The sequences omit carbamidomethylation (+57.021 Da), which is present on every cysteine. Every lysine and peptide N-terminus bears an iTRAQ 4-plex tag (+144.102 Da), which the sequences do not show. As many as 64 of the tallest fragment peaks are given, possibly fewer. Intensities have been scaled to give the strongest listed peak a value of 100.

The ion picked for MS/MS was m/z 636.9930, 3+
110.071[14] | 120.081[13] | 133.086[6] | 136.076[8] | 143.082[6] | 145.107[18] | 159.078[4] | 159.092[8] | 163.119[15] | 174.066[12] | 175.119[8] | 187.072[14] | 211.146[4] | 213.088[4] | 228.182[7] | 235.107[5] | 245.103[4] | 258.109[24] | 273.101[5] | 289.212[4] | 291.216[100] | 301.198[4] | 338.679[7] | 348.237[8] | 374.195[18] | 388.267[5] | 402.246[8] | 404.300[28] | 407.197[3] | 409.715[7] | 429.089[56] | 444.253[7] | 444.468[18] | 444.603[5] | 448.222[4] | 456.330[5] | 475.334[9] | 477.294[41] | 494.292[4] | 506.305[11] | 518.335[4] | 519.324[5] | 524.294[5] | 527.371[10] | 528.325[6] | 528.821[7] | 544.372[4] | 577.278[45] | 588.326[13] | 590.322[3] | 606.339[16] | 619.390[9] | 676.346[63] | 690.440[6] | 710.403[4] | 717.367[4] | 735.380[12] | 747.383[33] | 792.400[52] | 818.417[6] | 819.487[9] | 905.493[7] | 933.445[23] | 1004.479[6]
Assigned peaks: 291.216 (y1) | 477.294 (y2) | 606.339 (y3) | 735.380 (y4) | 792.400 (y5) | 905.493 (y6) | 577.278 (b4) | 676.346 (b5) | 747.383 (b6) | 818.417 (b7) | 933.445 (b8) | 1004.479 (b9) | 588.326 (y3-H2O) | 717.367 (y4-H2O) | 143.082 (AA internal) | 159.078 (AD-CO internal) | 187.072 (AD internal) | 258.109 (AAD internal) | 159.092 (W immonium)
Putative peptide: MATEVAADALGEEWK
Posterior probability: 99%
Modifications: only the fixed ones | Formula: C78[13C]6H133N19[15N]2O27S | Monoisotopic mass: 1907.9542 Da | Error: +1.5 ppm | Intensity explained: 54% | Source protein: Small ribosomal subunit protein eS6 (RPS6, P62753) | Location: 32-46 | Observed mass: 1907.957 Da

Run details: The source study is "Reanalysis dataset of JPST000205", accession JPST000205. The sample analysed here came from Homo sapiens. The peptides come from proteins digested with trypsin. Acquired on LTQ Orbitrap Velos.